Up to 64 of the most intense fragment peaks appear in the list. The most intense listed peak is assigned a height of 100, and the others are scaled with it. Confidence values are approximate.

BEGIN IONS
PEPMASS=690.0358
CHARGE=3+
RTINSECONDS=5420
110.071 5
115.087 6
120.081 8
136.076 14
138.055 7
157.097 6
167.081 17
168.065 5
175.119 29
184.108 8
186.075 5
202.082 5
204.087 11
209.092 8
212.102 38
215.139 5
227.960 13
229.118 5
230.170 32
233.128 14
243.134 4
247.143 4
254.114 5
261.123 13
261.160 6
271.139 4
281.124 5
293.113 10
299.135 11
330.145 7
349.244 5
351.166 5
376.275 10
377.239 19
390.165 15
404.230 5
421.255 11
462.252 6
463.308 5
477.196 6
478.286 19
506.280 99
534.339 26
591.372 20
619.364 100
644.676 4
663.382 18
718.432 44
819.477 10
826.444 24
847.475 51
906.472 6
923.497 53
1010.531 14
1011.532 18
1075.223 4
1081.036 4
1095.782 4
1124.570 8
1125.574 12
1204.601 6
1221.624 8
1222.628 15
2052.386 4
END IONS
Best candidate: (+229.16)-FEIVEPNSPYEIFVR
Match confidence: 99%
Competing matches: none
Mods: a TMT 6/10/11-plex tag on the N-terminus | Formula: C95[13C]4H147N20[15N]O27 | Theoretical neutral mass: 2067.0880 Da | Intensity explained: 81% | Cleavages seen: 13 of 14 | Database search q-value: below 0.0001 | Source protein: RE37929p (nyo, Q8IGS2) | Species: Drosophila melanogaster | Measured neutral mass: 2067.086 Da | Order not fixed by the main ion series: F13-V14
Fragment matches:
- 175.119: y1
- 421.255: y3
- 534.339: y4
- 663.382: y5
- 826.444: y6
- 923.497: y7
- 462.252: y7^2
- 1010.531: y8
- 1124.570: y9
- 1221.624: y10
- 377.239: b1
- 506.280: b2
- 619.364: b3
- 718.432: b4
- 847.475: b5
- 404.230: y3-NH3
- 906.472: y7-NH3
- 1204.601: y10-NH3
- 349.244: a1
- 478.286: a2
- 591.372: a3
- 819.477: a5
- 184.108: internal PN-CO
- 202.082: internal NS
- 212.102: internal PN
- 215.139: internal EI-CO
- 229.118: internal VE
- 233.128: internal PY-CO
- 243.134: internal EI
- 247.143: internal FV
- 261.123: internal PY
- 261.160: internal IF
- 281.124: internal PNS-H2O
- 293.113: internal YE
- 299.135: internal PNS
- 390.165: internal PYE
- 477.196: internal SPYE
- 120.081: immonium F
- 136.076: immonium Y
- 230.170: tag ion

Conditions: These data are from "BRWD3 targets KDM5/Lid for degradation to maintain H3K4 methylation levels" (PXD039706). The origin of the sample is Drosophila melanogaster. Sample details: material: embryos; time: 18-24 h after egg laying; extract: anti-HA immunoprecipitation; mixed conditions: BRWD3-HA IP and Oregon-R control IP, 3 replicates each. The proteins were cleaved with trypsin. Fragmentation: HCD; instrument: Orbitrap Fusion.